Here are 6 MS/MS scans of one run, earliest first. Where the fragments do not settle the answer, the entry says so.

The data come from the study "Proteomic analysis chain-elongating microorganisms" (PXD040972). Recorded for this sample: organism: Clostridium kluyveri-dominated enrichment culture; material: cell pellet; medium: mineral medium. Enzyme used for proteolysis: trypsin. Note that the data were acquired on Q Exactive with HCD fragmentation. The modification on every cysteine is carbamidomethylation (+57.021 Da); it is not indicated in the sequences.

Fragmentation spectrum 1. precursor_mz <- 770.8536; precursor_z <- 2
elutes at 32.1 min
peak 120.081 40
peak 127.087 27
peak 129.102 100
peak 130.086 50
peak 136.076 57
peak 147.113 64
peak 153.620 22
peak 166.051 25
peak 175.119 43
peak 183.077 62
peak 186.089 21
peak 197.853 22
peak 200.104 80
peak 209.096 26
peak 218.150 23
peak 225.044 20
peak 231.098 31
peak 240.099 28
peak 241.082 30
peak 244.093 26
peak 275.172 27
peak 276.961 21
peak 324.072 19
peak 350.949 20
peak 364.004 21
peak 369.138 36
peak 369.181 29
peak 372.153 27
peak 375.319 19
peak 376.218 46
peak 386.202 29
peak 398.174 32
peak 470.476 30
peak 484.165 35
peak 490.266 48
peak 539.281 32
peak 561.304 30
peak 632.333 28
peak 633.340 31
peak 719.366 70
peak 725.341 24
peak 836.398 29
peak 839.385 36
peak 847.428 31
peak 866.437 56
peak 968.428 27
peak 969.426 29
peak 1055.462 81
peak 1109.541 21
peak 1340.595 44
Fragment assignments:
147.113  y1 +K
218.150  y2 +A
376.218  y4 +SA
539.281  y5 +Y
725.341  y7 +AD
839.385  y8 +N
968.428  y9 +E
1055.462  y10 +S
1340.595  y13 +GDL
200.104  b2 +AQ
372.153  b4 +GD
129.102  y1-18
130.086  y1-17
183.077  b2-17
240.099  b3-17
136.076  immonium Y
969.426  y9 M+1
Ranking:
- AQGDLSENADYSAAK selected as M+1 | 0.99
Formula: C63H98N18O27 | Intensity explained: 45% | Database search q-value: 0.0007

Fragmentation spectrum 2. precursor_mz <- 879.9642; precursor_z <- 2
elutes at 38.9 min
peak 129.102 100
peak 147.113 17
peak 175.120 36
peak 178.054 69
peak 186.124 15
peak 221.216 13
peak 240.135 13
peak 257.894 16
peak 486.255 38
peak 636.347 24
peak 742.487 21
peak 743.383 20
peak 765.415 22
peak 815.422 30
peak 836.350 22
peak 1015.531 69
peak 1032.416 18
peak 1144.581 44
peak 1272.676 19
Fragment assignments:
175.120  y1 +R
636.347  y5
1015.531  y8 +HEI
1144.581  y9 +E
1272.676  y10 +K
765.415  y12^2 +KE
486.255  b4
743.383  b6 +KE
Ranking:
- LDKEKEHEIYNAIR selected as M+1 | 0.90
Formula: C77H124N22O25 | Intensity explained: 45% | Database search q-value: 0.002

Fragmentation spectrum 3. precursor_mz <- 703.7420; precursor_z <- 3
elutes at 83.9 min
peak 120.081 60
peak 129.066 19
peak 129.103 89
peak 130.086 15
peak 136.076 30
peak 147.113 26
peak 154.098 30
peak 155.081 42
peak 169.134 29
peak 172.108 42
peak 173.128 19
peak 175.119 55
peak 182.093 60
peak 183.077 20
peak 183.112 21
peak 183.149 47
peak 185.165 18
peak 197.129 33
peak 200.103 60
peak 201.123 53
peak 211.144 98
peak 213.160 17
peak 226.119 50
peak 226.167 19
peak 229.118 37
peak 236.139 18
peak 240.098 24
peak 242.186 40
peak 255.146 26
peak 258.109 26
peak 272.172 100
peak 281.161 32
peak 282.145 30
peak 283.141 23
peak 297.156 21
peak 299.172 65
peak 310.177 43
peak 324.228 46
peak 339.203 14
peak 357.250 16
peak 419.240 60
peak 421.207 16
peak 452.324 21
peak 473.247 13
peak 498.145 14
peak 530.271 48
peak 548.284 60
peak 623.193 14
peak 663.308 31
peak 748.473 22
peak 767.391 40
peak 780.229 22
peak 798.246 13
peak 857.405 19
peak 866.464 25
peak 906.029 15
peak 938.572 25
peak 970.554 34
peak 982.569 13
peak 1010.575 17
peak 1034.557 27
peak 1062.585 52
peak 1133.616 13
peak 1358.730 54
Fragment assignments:
147.113  y1 +K
310.177  y2 +Y
767.391  y7
866.464  y8 +V
1062.585  y10 +PV
1133.616  y11 +A
1358.730  y13 +PQ
200.103  b2 +QA
299.172  b3 +V
129.103  y1-18
130.086  y1-17
421.207  y3-18
182.093  b2-18
183.077  b2-17
281.161  b3-18
282.145  b3-17
172.108  a2
297.156  internal PQA
324.228  internal PLL
452.324  internal PLLK
136.076  immonium Y
Ranking:
- QAVPLLKPQAPVVGTGIEYK selected as M+1 | 0.90
Formula: C98H162N24O27 | Intensity explained: 37% | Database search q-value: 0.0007

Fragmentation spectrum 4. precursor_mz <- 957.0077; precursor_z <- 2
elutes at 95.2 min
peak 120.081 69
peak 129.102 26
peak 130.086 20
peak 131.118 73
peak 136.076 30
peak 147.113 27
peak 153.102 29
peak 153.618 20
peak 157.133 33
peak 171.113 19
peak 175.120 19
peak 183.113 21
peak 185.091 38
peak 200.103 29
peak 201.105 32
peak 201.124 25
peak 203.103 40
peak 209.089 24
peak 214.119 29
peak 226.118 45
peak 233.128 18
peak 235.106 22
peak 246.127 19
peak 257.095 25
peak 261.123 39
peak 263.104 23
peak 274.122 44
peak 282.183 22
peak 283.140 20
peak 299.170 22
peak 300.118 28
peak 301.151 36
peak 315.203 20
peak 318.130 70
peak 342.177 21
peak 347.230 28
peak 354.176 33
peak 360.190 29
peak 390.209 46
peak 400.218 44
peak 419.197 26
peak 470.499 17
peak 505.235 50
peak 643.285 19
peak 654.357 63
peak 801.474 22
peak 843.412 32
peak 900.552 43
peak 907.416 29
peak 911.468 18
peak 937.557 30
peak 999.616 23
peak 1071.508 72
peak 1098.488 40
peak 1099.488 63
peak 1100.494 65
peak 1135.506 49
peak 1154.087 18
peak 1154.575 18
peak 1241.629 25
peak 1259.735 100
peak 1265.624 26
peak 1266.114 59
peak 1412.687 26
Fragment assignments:
147.113  y1 +K
347.230  y3 +TV
801.474  y8
900.552  y9 +V
999.616  y10 +V
1259.735  y12 +PY
203.103  b2 +TT
318.130  b3 +D
129.102  y1-18
130.086  y1-17
185.091  b2-18
300.118  b3-18
214.119  internal VGG
342.177  internal VGGQ
360.190  internal PYV
120.081  immonium F
136.076  immonium Y
Ranking:
- TTDFSTPYVVGGQVITVK selected as M+1 | 0.90
Formula: C87H138N20O28 | Intensity explained: 29% | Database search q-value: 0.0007

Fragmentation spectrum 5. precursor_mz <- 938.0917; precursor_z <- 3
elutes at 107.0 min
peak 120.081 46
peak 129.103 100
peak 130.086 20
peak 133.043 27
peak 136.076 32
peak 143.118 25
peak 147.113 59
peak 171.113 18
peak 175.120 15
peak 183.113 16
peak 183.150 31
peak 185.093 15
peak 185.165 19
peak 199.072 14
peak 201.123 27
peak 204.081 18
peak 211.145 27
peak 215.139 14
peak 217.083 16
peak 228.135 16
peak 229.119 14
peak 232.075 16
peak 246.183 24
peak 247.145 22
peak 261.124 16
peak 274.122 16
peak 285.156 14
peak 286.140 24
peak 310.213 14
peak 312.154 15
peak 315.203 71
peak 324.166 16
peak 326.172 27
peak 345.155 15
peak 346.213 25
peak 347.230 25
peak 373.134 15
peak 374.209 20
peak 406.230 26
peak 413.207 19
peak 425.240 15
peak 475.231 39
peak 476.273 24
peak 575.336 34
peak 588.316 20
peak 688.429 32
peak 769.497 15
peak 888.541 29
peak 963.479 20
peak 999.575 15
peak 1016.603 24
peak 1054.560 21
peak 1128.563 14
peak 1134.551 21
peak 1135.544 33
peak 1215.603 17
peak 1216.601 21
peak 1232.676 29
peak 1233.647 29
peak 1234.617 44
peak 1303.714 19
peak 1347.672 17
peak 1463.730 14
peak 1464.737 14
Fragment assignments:
147.113  y1 +K
315.203  y3 +PA
475.231  y4 +C
588.316  y5 +I
171.113  b2 +GL
285.156  b3 +N
129.103  y1-18
130.086  y1-17
201.123  y2-17
143.118  a2
326.172  internal PLD
120.081  immonium F
133.043  immonium C(cam)
Ranking:
- GLNFTIAVSPLDCTGCGNCADICPAK selected as M+1 | 0.55

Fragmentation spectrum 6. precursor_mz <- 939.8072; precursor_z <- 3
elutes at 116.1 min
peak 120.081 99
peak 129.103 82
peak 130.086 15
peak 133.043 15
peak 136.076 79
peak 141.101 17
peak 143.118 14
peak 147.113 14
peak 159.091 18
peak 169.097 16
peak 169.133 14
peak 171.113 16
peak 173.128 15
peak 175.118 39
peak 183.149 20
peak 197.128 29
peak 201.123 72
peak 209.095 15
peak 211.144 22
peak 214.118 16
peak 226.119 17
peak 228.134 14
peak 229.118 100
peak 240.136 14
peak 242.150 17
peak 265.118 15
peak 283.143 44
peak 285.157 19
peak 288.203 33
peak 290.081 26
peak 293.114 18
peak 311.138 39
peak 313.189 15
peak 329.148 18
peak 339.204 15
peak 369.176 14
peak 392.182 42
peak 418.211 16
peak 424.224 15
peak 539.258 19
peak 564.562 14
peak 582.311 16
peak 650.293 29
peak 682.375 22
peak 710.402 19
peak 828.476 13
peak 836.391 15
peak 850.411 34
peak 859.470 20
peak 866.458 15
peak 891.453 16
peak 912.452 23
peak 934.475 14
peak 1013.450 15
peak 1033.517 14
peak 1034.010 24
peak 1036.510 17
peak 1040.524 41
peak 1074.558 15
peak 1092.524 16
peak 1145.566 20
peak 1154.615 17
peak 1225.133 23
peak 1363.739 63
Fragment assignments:
175.118  y1 +R
582.311  y4 +YLM
710.402  y5 +K
912.452  y7 +SD
1040.524  y8 +Q
1363.739  y11 +PLL
682.375  y11^2
1033.517  y17^2
229.118  b2 +VE
392.182  b3 +Y
539.258  b4 +F
283.143  y4-17^2
201.123  a2
143.118  internal GL-28
171.113  internal GL
183.149  internal PL-28
211.144  internal PL
214.118  internal VN
242.150  internal LQ
265.118  internal EY-28
285.157  internal NGL
290.081  internal EC
293.114  internal EY
311.138  internal YF
424.224  internal YFI
120.081  immonium F
133.043  immonium C(cam)
136.076  immonium Y
1034.010  y17^2 M+1
Ranking:
- VEYFIVNGLECEPLLQSDKYLMR selected as M+1 | 0.85
- VEYFIVN(deam)GLECEPLLQSDKYLMR | 0.05
The extra dalton could be deamidation or an isotope peak.
Formula: C127H198N30O38S2 | Intensity explained: 59% | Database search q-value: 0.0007